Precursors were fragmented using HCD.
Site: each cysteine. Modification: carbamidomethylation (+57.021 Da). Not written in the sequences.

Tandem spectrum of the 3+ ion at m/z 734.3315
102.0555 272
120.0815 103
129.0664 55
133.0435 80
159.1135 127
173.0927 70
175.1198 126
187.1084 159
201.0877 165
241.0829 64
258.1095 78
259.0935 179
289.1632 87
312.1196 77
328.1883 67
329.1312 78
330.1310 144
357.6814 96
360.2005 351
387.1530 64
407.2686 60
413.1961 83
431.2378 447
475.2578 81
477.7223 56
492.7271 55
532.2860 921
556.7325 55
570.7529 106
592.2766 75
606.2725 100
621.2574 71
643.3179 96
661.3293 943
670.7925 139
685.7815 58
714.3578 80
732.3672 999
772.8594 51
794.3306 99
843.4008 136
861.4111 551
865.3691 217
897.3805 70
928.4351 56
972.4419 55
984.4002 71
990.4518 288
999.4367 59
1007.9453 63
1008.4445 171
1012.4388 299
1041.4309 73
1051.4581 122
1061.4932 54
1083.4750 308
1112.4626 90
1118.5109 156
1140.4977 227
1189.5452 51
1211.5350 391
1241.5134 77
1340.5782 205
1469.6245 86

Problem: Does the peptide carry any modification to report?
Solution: Yes, specifically deamidation on Q13.

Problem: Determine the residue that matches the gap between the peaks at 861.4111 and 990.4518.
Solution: The residue mass of glutamate (E) is 129.0426, which matches the gap of 129.0407.

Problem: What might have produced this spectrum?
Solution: VSCFYHAFAGAEQ(+0.98)AETAANR
Estimated probability: 0.99
Other candidates: none

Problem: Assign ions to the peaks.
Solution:
102.0555  imm(E)
120.0815  imm(F)
129.0664  int AG
133.0435  imm(C(cam))
159.1135  a2
173.0927  int TA
175.1198  y1
187.1084  b2
201.0877  int AE
241.0829  int EQ(+0.98)-H2O
258.1095  int GAE
259.0935  int EQ(+0.98)
289.1632  y2
312.1196  int AEQ(+0.98)-H2O
329.1312  b3-H2O
330.1310  int AEQ(+0.98)
357.6814  y7-H2O++
360.2005  y3
387.1530  int GAEQ(+0.98)
431.2378  y4
532.2860  y5
570.7529  b10++
606.2725  b11++
643.3179  y6-H2O
661.3293  y6
670.7925  b12++
714.3578  y7-H2O
732.3672  y7
772.8594  y15++
794.3306  b6
843.4008  y8-H2O
861.4111  y8
865.3691  b7
972.4419  y9-H2O
990.4518  y9
999.4367  y18-NH3++
1007.9453  y18++
1012.4388  b8
1051.4581  y19++
1061.4932  y10
1083.4750  b9
1118.5109  y11
1140.4977  b10
1189.5452  y12
1211.5350  b11
1340.5782  b12
1469.6245  b13

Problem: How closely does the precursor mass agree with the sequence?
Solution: From the calculated m/z, 734.3287, an error of +3.8 ppm follows.